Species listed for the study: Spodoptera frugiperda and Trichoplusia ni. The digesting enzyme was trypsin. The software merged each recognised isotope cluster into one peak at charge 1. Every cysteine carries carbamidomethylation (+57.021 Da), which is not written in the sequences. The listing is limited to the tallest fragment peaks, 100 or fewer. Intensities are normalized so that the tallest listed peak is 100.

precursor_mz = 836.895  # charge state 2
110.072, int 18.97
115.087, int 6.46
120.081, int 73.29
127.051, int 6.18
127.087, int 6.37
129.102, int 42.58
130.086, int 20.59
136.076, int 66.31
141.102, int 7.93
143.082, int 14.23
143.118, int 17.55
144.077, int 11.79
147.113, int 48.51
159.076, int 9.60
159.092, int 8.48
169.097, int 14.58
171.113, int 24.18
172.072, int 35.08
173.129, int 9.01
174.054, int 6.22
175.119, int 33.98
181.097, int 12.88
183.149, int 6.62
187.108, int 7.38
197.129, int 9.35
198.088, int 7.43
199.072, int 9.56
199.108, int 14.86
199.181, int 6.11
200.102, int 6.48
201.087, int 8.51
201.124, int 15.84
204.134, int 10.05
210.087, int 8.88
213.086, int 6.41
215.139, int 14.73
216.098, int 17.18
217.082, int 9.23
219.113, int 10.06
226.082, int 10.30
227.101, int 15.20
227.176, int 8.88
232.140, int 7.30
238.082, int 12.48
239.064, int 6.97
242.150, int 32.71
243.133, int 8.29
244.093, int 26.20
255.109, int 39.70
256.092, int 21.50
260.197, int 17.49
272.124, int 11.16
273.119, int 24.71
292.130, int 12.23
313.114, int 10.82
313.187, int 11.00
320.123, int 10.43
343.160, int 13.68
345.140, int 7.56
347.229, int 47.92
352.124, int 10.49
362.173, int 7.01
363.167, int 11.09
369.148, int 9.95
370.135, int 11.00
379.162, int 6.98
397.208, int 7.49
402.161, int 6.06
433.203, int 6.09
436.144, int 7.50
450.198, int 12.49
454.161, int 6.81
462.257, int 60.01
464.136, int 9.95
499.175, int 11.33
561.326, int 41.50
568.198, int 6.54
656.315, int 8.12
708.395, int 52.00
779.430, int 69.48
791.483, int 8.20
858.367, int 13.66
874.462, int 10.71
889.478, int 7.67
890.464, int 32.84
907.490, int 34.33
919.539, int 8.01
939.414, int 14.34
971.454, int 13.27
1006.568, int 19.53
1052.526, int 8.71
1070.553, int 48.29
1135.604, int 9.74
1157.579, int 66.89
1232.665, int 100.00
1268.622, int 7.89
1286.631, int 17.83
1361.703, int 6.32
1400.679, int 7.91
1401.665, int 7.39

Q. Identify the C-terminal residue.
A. The residue is lysine (K).

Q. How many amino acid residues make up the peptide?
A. A total of 15 residues.

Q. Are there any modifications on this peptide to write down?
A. No, there is none to report.

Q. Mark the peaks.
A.
| m/z | ion |
|---|---|
| 147.113 | y1 +K |
| 260.197 | y2 +L |
| 347.229 | y3 +S |
| 462.257 | y4 +D |
| 561.326 | y5 +V |
| 708.395 | y6 +F |
| 779.430 | y7 +A |
| 907.490 | y8 +Q |
| 1070.553 | y9 +Y |
| 1157.579 | y10 +S |
| 1286.631 | y11 +E |
| 1400.679 | y12 +N |
| 172.072 | b2 +NG |
| 273.119 | b3 +T |
| 129.102 | y1-H2O |
| 130.086 | y1-NH3 |
| 889.478 | y8-H2O |
| 890.464 | y8-NH3 |
| 1268.622 | y11-H2O |
| 255.109 | b3-H2O |
| 256.092 | b3-NH3 |
| 369.148 | b4-H2O |
| 370.135 | b4-NH3 |
| 499.175 | b5-NH3 |
| 144.077 | a2 |
| 159.076 | internal-GT |
| 173.129 | internal-SL-CO |
| 198.088 | internal-TN-H2O |
| 199.072 | internal-ES-H2O |
| 200.102 | internal-QA |
| 201.124 | internal-SL |
| 216.098 | internal-TN |
| 217.082 | internal-ES |
| 219.113 | internal-AF |
| 226.082 | internal-NE-H2O |
| 244.093 | internal-NE |
| 292.130 | internal-YQ |
| 345.140 | internal-TNE |
| 362.173 | internal-FVD |
| 363.167 | internal-YQA |
| 379.162 | internal-SYQ |
| 402.161 | internal-GTNE |
| 450.198 | internal-SYQA |
| 120.081 | imm F |
| 136.076 | imm Y |

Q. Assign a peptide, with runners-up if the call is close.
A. NGTNESYQAFVDSLK (confidence 0.99)

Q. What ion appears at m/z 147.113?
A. Peak m/z 147.113 -> y1: the last residue (K), charge 1+.

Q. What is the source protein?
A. Apoptotic protease-activating factor 1 (LOC118276327, A0A9R0EDU3, Spodoptera frugiperda), residues 63 to 77; number of other genes with the same peptide: 1.

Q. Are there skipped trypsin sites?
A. The peptide contains none.